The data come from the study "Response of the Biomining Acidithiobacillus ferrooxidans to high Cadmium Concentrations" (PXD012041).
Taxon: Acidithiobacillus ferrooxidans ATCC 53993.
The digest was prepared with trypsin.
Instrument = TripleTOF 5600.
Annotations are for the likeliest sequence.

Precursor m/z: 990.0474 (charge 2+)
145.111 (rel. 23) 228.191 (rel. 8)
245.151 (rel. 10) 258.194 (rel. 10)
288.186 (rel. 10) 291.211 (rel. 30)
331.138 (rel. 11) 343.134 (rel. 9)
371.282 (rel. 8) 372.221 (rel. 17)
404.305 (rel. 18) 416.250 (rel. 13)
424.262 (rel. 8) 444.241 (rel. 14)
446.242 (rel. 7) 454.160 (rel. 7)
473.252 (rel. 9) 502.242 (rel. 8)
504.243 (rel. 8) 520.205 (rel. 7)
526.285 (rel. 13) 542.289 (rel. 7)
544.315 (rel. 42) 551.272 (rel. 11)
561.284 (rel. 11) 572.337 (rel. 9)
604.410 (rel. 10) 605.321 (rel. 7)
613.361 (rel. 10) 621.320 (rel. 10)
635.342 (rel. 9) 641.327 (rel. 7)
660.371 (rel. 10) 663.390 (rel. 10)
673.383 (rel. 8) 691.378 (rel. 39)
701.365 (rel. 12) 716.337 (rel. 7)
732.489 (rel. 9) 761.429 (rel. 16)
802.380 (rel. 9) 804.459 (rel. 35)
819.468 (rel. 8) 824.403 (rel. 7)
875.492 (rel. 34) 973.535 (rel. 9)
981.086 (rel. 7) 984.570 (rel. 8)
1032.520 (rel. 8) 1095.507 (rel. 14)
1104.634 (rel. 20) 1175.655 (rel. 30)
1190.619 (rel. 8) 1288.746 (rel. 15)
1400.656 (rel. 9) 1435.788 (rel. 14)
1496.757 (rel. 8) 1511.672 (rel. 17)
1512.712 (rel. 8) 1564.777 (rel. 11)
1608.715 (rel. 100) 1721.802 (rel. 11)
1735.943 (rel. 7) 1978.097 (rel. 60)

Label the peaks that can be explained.
y1+ at 291.21; y2+ at 404.31; y4+ at 604.41; y9+ at 1104.63; y10+ at 1175.66; y11+ at 1288.75; y12+ at 1435.79; y15+ at 1735.94; b3+ at 416.25; b4+ at 544.32; b5+ at 691.38; b6+ at 804.46; b7+ at 875.49; y8-H2O+ at 973.54; b5-H2O+ at 673.38; a5+ at 663.39

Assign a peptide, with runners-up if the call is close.
#1 [+144.1021]-VATQFIAIGSDQSLLK[+144.1021] (90%)

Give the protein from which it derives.
Hsp33 family molecular chaperone HslO (DN052_01320, A0A2W1K4H3), residues 179 to 194 (not unique: other genes encoding it, 1).

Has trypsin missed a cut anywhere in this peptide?
No.